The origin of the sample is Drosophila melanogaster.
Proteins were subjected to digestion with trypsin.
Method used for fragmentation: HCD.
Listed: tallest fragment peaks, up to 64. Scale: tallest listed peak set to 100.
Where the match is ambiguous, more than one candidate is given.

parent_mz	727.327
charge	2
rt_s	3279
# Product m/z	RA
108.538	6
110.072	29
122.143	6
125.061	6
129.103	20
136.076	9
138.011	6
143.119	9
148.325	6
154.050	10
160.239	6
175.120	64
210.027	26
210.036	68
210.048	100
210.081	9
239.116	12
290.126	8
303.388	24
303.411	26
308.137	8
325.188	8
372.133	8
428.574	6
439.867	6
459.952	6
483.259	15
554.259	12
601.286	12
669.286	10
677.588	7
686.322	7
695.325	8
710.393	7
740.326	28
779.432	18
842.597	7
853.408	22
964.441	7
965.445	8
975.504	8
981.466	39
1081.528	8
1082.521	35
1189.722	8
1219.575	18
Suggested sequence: SM[+15.9949]HTQLADESYR
Assignment confidence: 0.99
PTMs: oxidation on M2; Chemical formula: C59H92N18O23S; Calculated monoisotopic mass: 1452.6303 Da; Backbone bonds with an ion: 8 of 11; Measured neutral mass: 1452.639 Da; Stretches of unproven order: S1-M2, E9-Y11
Peak identities:
110.072 → immonium H
136.076 → immonium Y
175.120 → y1
308.137 → b3-64
372.133 → b3
554.259 → y4
601.286 → y10-18^2
669.286 → y5
695.325 → precursor-64^2
740.326 → y6
853.408 → y7
964.441 → y8-17
965.445 → y8-17+i
981.466 → y8
1082.521 → y9
1219.575 → y10